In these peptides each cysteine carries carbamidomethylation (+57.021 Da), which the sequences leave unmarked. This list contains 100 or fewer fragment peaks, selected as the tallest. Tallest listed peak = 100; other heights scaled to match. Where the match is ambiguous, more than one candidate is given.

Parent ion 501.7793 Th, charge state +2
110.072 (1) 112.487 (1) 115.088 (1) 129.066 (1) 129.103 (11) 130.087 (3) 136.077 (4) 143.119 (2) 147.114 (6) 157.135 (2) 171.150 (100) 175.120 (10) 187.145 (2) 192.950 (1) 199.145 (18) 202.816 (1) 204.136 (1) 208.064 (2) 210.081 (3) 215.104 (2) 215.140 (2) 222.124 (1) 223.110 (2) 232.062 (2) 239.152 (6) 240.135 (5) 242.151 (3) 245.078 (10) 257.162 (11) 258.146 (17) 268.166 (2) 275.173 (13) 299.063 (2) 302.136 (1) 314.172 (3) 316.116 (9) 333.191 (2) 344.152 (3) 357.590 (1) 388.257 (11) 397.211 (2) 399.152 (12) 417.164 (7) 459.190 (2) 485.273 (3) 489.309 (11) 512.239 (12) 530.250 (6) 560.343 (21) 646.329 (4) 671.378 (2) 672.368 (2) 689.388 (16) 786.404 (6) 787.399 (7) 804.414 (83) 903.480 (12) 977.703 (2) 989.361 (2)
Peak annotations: 147.114 [y1 +K], 275.173 [y2 +Q], 388.257 [y3 +L], 489.309 [y4 +T], 560.343 [y5 +A], 689.388 [y6 +E], 804.414 [y7 +D], 903.480 [y8 +V], 199.145 [b2 +VV], 314.172 [b3 +D], 129.103 [y1-H2O], 130.087 [y1-NH3], 257.162 [y2-H2O], 258.146 [y2-NH3], 671.378 [y6-H2O], 786.404 [y7-H2O], 171.150 [a2], 187.145 [TL-CO internal], 215.104 [VD internal], 215.140 [TL internal], 242.151 [LQ internal], 245.078 [DE internal], 302.136 [EAT internal], 316.116 [DEA internal], 417.164 [DEAT internal]
Best hit: VVDEATLQK [0.99]
Modifications: none; Monoisotopic mass: 1001.5393 Da; Precursor error: +4.7 ppm; Explained intensity: 78%; Cleavages seen: 8 of 8; Source protein: Izumo sperm-egg fusion protein 1 (IZUMO1, Q8IYV9); Position in protein: 77-85; Observed mass: 1001.544 Da; Residues the ladder does not order: none

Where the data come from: Sample origin: Homo sapiens. Fragmentation mode: HCD.